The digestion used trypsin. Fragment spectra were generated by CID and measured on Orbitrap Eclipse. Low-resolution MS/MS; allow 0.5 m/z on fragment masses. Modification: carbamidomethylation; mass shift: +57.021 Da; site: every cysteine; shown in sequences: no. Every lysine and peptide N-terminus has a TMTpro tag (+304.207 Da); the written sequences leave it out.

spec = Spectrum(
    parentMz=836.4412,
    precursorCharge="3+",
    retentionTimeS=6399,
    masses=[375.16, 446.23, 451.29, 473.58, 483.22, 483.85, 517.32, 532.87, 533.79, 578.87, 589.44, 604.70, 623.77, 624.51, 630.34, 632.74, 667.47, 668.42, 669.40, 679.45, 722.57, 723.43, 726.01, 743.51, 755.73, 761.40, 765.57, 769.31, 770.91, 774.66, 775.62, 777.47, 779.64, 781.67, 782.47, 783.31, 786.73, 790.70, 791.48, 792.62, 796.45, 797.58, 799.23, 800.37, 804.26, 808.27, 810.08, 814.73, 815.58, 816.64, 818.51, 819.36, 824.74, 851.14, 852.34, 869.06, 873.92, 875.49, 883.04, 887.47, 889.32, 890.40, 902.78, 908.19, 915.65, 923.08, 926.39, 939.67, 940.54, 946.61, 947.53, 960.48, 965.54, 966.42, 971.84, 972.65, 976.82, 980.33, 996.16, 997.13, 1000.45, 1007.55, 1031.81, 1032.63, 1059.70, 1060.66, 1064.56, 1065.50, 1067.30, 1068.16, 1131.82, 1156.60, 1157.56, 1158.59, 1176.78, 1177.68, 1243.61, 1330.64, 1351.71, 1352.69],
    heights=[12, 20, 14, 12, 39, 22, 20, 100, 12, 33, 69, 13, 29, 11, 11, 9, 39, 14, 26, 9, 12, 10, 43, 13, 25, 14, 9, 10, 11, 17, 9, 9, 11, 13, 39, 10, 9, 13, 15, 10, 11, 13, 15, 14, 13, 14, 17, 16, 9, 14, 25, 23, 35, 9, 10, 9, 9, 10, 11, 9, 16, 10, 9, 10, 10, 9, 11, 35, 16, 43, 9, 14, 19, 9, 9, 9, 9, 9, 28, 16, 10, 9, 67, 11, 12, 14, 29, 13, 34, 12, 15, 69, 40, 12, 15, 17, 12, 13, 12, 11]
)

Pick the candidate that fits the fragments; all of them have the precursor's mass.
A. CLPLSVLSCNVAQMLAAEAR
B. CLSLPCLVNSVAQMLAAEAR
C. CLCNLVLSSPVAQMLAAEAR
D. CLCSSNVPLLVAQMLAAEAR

Answer: C

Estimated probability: 99%
Annotation: 375.16 y3; 446.23 y4; 517.32 y5; 630.34 y6; 761.40 y7; 960.48 y9; 1156.60 y11; 578.87 y11²⁺; 1243.61 y12; 1330.64 y13; 722.57 y14²⁺; 852.34 b4; 483.22 b5²⁺; 1064.56 b6; 532.87 b6²⁺; 1177.68 b7; 589.44 b7²⁺; 1351.71 b9; 774.66 b11²⁺; 810.08 b12²⁺; 873.92 b13²⁺; 939.67 b14²⁺; 996.16 b15²⁺; 1031.81 b16²⁺; 1067.30 b17²⁺; 1131.82 b18²⁺; 965.54 b5 or y18²⁺; 1065.50 b6 isotope; 1157.56 y11 isotope; 1352.69 b9 isotope